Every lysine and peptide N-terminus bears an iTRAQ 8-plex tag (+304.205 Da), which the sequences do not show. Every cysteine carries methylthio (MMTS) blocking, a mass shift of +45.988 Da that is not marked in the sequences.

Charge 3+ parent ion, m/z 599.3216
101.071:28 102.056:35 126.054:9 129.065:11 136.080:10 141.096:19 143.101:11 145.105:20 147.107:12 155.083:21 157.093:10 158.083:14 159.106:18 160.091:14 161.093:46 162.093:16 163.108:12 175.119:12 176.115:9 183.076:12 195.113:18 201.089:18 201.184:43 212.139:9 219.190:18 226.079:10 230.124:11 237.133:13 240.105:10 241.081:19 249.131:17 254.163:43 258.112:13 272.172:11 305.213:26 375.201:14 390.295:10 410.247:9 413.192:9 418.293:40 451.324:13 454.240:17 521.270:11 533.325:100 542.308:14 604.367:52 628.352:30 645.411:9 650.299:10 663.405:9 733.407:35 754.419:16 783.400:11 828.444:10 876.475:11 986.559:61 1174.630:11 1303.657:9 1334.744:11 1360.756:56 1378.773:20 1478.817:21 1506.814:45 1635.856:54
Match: LDAEPRPPPTQEAA
Certainty: 99%
Calculated monoisotopic mass: 1794.9419 Da; Error: +0.6 ppm; Backbone bonds with an ion: 9 of 13; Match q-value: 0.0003; From protein: Phenylalanine--tRNA ligase alpha subunit (FARSA, Q9Y285); Residues: 495-508; Neutral mass: 1794.943 Da; Order not shown by the fragments: P5-R6, P8-T10
Labelled peaks:
161.093 → y2
418.293 → b1
533.325 → b2
604.367 → b3
733.407 → b4
986.559 → b6
542.308 → b7++
1378.773 → b10
1506.814 → b11
1635.856 → b12
1360.756 → b10-H2O
390.295 → a1
454.240 → int(AEPR)
521.270 → int(PPPTQ)
101.071 → immonium Q
102.056 → immonium E
305.213 → whole tag

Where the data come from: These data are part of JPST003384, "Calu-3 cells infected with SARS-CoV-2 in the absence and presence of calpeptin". This sample is of Homo sapiens origin. Experimental condition: strain: Calu-3; material: cells. enzyme=trypsin. Instrument | TripleTOF 5600.